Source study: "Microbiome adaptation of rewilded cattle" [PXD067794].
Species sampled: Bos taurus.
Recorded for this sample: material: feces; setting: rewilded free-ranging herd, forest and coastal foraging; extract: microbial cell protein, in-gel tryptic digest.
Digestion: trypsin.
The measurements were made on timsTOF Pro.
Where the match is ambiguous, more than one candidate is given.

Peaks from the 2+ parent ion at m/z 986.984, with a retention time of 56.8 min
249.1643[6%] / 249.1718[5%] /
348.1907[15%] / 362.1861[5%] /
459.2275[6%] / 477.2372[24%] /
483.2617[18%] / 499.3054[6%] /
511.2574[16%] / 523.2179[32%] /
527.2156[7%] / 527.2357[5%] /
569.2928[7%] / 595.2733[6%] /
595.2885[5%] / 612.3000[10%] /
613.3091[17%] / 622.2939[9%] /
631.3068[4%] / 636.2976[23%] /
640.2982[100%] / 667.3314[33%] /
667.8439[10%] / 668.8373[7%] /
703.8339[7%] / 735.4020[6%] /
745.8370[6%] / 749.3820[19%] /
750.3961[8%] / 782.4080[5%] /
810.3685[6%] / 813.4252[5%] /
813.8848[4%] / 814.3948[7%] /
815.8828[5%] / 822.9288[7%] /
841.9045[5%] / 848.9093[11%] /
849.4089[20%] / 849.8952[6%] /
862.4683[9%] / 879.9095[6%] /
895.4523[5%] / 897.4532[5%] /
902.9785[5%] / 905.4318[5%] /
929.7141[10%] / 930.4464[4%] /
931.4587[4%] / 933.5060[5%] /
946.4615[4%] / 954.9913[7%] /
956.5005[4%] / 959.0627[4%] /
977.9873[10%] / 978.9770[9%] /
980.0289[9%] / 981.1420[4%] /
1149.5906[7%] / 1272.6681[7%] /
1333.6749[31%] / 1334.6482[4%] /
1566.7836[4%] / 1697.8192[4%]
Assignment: LYAYEPSDTALLLDNM[+15.9949]K
Match confidence: very high, 99%
Mods: oxidation on M16
Molecular formula: C88H137N19O30S
Share of listed intensity explained: 58%
Backbone bonds with an ion: 11 of 16
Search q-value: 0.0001
Species: Bos taurus
Observed mass: 1971.953 Da
Residues whose order the peaks leave open: P6-S7, D8-T9, D14-K17
Matched peaks: a2 at 249.1643; b3 at 348.1907; a4 at 483.2617; b4 at 511.2574; y4 at 523.2179; internal YAYE at 527.2156; a5 at 612.3000; b5-H2O at 622.2939; y5 at 636.2976; b5 at 640.2982; y12++ at 667.3314; y6 at 749.3820; y15++ at 848.9093; y15++ M+1 at 849.4089; y7 at 862.4683; y16++ at 930.4464; y8 at 933.5060; precursor-H2O++ at 977.9873; y10 at 1149.5906; y12 at 1333.6749